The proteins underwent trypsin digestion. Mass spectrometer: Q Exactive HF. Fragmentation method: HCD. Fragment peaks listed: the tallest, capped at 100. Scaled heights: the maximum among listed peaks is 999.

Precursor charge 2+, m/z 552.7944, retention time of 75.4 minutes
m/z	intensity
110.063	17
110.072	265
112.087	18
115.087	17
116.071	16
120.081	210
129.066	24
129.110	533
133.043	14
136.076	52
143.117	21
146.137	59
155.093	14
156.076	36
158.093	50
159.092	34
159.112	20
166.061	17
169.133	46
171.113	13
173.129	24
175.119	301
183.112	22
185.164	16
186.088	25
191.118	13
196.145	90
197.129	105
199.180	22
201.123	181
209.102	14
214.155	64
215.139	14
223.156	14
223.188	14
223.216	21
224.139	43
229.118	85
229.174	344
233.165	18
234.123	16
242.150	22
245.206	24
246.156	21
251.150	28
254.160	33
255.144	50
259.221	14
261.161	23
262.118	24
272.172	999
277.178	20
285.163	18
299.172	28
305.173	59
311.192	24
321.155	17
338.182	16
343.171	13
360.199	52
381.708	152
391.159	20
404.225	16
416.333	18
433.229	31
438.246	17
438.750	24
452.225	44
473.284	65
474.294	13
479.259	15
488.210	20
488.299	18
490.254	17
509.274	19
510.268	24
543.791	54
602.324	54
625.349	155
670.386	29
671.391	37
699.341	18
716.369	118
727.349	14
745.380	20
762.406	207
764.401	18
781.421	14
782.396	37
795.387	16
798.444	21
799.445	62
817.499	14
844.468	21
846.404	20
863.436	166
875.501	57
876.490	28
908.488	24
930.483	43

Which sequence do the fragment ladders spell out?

A neutral mass of 1103.574 Da follows from the precursor at m/z 552.7944 with charge 2+.

The y series goes from the C-terminus, and its starting value is water plus a proton (19.018):
y1 175.119: +156.101 = R
y2 246.156: +71.037 = A
y3 360.199: +114.043 = N
y4 473.284: +113.085 = L/I
y5 602.324: +129.040 = E
y6 716.369: +114.045 = N
y7 863.436: +147.067 = F
What is left from the last y ion to MH+: 241.15 = a gap consistent with L/I + Q

b series from the N-terminal end, starting value H+ (1.007):
b2 242.150: +241.143 = a gap consistent with L/I + Q
b 745.380: +503.230 = residues left unassigned
Spacing between the final b ion and MH+ minus water: 341.19 = residues left unassigned

Partial sequence: [241.143 Da]FNELNAR. L is written for L/I.

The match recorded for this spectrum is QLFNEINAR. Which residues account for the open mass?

QL weighs 241.143, for the gap of 241.143.
Calculated mass 1103.572 Da; observed 1103.574 Da.

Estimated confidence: 99%
Peak identities:
112.087 imm(R-NH3)
120.081 imm(F)
158.093 y1-NH3
175.119 y1
214.155 a2
224.139 b2-H2O
242.150 b2
246.156 y2
299.172 int INA
343.171 y3-NH3
360.199 y3
391.159 int FNE
473.284 y4
543.791 parent-H2O(2+)
602.324 y5
699.341 y6-NH3
716.369 y6
745.380 b6
846.404 y7-NH3
863.436 y7